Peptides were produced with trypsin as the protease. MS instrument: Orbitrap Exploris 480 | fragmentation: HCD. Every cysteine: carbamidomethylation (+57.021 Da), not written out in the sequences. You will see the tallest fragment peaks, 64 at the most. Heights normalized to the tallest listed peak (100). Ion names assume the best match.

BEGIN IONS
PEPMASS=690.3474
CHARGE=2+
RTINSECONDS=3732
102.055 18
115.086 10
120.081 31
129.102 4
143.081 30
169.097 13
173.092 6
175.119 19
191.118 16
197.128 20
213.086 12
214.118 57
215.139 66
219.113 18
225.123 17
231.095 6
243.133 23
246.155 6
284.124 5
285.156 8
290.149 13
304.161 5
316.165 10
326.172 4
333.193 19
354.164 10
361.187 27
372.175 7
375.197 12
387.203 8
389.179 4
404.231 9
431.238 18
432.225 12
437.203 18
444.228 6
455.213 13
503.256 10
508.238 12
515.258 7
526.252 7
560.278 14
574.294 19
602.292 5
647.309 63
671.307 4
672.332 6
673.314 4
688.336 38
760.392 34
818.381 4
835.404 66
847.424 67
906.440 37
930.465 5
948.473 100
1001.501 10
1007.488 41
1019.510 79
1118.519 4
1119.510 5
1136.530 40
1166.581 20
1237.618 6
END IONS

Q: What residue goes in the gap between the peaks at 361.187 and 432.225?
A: The residue mass of alanine (A) is 71.037, which matches the gap of 71.038.

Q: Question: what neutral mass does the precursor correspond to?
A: Result 1378.680 Da; calc: (m/z − 1.00728) × 2.

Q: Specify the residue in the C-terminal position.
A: Arginine [R].

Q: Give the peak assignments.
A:
175.119,y1 +R
246.155,y2 +A
431.238,y4 +GQ
560.278,y5 +E
647.309,y6 +S
760.392,y7 +L
847.424,y8 +S
948.473,y9 +T
1019.510,y10 +A
1166.581,y11 +F
1237.618,y12 +A
143.081,b2 +AA
214.118,b3 +A
361.187,b4 +F
432.225,b5 +A
930.465,y9-H2O
1001.501,y10-H2O
515.258,b6-H2O
602.292,b7-H2O
115.086,a2
333.193,a4
404.231,a5
173.092,int(AT)
191.118,int(AF-CO)
219.113,int(AF)
290.149,int(AAF)
102.055,imm(E)
120.081,imm(F)

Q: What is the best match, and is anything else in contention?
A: AAAFATSLSEGQAR (almost certain, 99%)
Likely interfering peptide: EIETAFNAQAER (2+), giving b2 243.133, y2 304.161, b3 372.175, y3 375.197, y4 503.256, y5 574.294, y6 688.336, y7 835.404, y8 906.440, y9 1007.488, y10 1136.530